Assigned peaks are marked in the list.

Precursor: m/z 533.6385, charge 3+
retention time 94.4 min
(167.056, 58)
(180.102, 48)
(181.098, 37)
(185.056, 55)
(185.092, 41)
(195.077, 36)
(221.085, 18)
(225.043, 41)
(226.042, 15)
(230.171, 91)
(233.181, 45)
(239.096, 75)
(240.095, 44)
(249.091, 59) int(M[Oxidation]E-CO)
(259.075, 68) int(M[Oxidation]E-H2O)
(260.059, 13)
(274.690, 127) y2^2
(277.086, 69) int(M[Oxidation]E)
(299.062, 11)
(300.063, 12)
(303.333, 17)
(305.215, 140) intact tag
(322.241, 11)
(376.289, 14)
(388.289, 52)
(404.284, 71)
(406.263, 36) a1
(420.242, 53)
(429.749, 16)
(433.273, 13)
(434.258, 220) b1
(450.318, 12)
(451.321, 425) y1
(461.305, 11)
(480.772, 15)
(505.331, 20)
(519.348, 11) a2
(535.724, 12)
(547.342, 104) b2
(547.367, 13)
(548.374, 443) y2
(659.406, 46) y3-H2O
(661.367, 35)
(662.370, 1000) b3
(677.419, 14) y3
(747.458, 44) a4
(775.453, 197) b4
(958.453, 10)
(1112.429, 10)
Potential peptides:
1) [TMTpro]-ELDIM[Oxidation]EPK[TMTpro], probability 99%
Modifications: a TMTpro tag on the N-terminus, oxidation on M5 and a TMTpro tag on K8 | Chemical formula: C58[13C]14H121N11[15N]4O22S | Explained intensity: 75% | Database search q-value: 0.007 | Precursor neutral mass: 1597.894 Da | Order not fixed by the main ion series: none

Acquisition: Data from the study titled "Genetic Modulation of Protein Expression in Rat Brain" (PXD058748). The specimen is from Rattus norvegicus. Proteolytic enzyme: trypsin. The spectra come from Orbitrap Fusion, and fragmentation was by HCD.